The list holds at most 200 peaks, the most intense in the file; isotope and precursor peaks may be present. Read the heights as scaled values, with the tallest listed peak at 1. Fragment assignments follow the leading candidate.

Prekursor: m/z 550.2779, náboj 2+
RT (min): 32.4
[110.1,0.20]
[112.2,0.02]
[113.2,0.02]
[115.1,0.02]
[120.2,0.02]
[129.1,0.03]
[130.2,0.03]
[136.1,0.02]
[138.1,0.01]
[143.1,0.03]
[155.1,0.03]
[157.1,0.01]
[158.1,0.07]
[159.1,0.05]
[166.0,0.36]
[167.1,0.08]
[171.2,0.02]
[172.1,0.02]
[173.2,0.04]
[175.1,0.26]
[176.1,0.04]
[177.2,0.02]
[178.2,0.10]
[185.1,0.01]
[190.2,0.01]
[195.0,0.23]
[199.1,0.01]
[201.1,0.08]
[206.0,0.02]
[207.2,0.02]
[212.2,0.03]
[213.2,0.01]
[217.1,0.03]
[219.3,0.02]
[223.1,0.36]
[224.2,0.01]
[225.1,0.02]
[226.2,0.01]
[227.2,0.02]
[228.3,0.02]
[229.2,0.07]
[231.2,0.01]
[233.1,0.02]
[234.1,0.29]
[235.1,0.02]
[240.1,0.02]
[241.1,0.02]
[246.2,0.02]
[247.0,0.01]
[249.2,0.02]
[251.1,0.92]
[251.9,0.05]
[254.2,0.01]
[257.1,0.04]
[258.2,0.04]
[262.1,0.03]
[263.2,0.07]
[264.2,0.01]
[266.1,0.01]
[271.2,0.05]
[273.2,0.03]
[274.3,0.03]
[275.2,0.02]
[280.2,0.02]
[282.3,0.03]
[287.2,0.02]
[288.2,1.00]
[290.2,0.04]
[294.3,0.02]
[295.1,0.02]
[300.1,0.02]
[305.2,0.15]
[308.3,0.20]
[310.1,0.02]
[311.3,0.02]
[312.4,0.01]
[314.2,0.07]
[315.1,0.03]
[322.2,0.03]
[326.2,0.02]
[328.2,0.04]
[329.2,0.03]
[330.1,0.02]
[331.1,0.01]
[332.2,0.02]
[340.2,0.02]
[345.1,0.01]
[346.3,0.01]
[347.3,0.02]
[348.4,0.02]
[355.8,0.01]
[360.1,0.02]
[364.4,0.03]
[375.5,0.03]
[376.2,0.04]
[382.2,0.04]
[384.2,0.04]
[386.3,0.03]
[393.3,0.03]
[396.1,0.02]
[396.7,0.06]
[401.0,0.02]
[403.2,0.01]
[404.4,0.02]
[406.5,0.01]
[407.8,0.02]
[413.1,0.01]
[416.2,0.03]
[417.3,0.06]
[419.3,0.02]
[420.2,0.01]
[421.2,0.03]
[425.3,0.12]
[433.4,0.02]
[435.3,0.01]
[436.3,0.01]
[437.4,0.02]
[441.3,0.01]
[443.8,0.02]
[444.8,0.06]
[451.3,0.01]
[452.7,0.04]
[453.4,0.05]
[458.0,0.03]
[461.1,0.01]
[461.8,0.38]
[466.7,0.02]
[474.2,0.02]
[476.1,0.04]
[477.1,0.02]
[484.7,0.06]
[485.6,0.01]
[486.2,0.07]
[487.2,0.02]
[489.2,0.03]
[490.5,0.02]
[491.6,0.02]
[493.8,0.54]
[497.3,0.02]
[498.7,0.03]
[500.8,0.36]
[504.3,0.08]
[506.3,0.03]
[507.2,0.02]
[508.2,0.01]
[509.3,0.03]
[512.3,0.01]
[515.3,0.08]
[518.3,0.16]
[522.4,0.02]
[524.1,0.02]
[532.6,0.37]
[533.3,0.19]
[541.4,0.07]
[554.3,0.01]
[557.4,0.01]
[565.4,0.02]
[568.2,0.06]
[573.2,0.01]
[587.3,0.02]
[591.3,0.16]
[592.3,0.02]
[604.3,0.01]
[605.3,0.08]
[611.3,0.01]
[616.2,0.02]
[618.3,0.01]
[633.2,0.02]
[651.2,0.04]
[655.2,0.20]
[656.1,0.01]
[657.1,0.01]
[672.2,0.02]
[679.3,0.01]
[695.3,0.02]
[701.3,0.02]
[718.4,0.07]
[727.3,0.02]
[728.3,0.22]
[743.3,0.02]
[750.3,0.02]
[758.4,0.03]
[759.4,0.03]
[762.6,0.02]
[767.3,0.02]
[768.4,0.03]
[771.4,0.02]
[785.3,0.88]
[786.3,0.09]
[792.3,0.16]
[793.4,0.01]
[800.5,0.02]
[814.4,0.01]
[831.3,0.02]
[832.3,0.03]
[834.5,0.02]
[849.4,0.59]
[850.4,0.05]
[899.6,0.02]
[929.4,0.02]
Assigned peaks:
b2 251.1
y7 849.4
y8^2+ 493.8
a2 223.1
b2-NH3 234.1
y1 175.1
y5 655.2
b3 308.3
imm. H 110.1
y6 792.3
y7^2+ 425.3
a5 504.3
y4 568.2
y7 13C 850.4
b3-H2O 290.2
y3 421.2
y6 13C 793.4
y5 13C 656.1
Plausible peptides:
#1 LHGHSFM[Oxidation]VR: high
Formula: C48H74N16O12S
Calculated monoisotopic mass: 1098.5393 Da
Matched intensity: 31%
Residues the ladder does not order: M7-V8

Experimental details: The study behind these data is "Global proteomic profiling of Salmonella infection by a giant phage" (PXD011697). The sample comes from Salmonella phage SPN3US. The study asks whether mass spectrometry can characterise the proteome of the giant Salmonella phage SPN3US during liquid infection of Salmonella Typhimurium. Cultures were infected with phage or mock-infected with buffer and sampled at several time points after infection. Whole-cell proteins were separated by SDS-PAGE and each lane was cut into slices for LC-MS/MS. Recorded for this sample: material: cells; medium: M9CA medium with glucose. Proteins were subjected to digestion with trypsin. Tandem mass spectra were obtained on Orbitrap Fusion Lumos. Expect fragment mass errors of up to 0.5 m/z.